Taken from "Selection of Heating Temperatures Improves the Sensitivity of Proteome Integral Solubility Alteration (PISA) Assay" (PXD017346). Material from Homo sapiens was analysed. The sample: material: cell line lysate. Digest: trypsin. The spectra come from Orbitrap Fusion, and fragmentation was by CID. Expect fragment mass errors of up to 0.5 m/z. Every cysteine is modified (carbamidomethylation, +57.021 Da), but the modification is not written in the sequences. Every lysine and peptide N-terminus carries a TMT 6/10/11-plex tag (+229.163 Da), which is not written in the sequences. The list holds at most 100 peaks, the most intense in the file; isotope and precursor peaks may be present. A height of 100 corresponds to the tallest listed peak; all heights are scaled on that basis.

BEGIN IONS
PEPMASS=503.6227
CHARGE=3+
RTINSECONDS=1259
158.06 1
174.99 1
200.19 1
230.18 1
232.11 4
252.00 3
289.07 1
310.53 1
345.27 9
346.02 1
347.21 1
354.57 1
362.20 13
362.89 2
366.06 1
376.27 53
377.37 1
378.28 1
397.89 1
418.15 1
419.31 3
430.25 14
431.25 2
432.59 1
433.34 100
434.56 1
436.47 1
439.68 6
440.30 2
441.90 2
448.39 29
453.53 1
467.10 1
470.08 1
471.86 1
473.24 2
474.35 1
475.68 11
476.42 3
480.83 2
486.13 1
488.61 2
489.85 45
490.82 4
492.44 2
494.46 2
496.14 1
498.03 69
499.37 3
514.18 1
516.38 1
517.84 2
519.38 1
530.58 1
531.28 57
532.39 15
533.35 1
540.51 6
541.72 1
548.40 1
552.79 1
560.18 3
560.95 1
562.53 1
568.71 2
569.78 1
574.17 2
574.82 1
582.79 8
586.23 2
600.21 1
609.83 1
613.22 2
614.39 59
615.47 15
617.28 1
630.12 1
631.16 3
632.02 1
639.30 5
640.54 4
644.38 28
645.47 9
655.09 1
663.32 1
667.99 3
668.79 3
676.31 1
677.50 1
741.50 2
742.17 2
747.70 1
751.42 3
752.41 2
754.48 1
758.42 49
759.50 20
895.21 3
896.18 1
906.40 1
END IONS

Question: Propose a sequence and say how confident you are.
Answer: AEALHNIWLGR - secure

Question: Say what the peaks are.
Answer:
433.34: b6(2+)
614.39: b4
531.28: y4
376.27: b5(2+)
758.42: y6
489.85: b7(2+)
448.39: y7(2+)
644.38: y5
759.50: y6 iso1
615.47: b4 iso1
532.39: y4 iso1
430.25: b2
645.47: y5 iso1
345.27: y3
582.79: b8(2+)
540.51: y9(2+)
639.30: b9(2+)
232.11: y2
667.99: b10(2+)
751.42: b5
473.24: a3
480.83: b7-H2O(2+)
752.41: b5 iso1
431.25: b2 iso1

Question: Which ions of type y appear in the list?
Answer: y2, y3, y4, y5, y6, y7 and y9.

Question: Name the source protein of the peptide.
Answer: UPF0415 protein C7orf25 (C7orf25, Q9BPX7), residues 124 to 134.

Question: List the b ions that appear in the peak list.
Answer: b2, b4, b5, b6, b7, b8, b9 and b10.

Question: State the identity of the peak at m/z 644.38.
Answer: m/z 644.38 is due to y5, that is, the last 5 residues (IWLGR), charge 1+.